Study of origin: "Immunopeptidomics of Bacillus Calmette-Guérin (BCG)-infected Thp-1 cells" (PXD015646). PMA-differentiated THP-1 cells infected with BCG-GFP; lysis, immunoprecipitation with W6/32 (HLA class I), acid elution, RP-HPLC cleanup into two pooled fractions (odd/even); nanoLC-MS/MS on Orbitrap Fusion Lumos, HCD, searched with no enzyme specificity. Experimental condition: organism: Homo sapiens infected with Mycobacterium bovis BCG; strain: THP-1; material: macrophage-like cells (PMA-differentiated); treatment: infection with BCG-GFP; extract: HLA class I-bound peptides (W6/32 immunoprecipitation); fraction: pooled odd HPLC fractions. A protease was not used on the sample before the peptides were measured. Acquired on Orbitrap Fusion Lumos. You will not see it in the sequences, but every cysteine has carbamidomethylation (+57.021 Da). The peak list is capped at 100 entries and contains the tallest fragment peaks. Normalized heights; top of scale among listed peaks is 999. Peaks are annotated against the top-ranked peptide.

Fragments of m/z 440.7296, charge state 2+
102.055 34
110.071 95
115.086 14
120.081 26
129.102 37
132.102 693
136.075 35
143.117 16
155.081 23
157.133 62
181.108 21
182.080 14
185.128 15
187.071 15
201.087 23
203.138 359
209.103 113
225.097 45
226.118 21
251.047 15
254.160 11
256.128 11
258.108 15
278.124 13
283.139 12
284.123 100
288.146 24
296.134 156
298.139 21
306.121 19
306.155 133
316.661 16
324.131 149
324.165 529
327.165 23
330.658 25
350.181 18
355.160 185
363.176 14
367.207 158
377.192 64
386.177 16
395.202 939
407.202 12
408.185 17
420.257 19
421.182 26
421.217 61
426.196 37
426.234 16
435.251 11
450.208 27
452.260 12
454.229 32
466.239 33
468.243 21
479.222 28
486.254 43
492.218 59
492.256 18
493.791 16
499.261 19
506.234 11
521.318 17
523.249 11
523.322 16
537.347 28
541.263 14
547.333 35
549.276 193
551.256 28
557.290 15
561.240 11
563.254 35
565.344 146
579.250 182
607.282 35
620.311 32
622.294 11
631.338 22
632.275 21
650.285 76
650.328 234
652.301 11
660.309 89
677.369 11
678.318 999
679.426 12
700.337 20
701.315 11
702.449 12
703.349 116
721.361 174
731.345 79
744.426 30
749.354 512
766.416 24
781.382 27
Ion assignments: 132.102 is y_1, 203.138 is y_2, 486.254 is y_5, 557.290 is y_6, 781.382 is y_8, 324.165 is b_3, 395.202 is b_4, 492.256 is b_5, 549.276 is b_6, 678.318 is b_7, 749.354 is b_8, 185.128 is y_2-H2O, 468.243 is y_5-H2O, 306.155 is b_3-H2O, 377.192 is b_4-H2O, 660.309 is b_7-H2O, 330.658 is b_7-H2O++, 731.345 is b_8-H2O, 367.207 is a_4, 650.328 is a_7, 721.361 is a_8, 155.081 is int PG, 181.108 is int HA-CO, 187.071 is int GE, 201.087 is int EA, 209.103 is int HA, 225.097 is int SH, 226.118 is int APG, 258.108 is int GEA, 278.124 is int SHA-H2O, 284.123 is int PGE, 296.134 is int SHA, 355.160 is int APGE, 363.176 is int HAPG, 102.055 is immonium E, 110.071 is immonium H
Best match: VSHAPGEAL
How sure: confident
Other possibilities: nothing close
Mods: none | Chemical formula: C38H61N11O13 | Theoretical neutral mass: 879.4450 Da | Mass error: -0.4 ppm | Cleavages seen: 7 of 8 | Protein match: tRNA endonuclease ANKZF1 (ANKZF1, Q9H8Y5) | Precursor neutral mass: 879.445 Da | Stretches of unproven order: S2-H3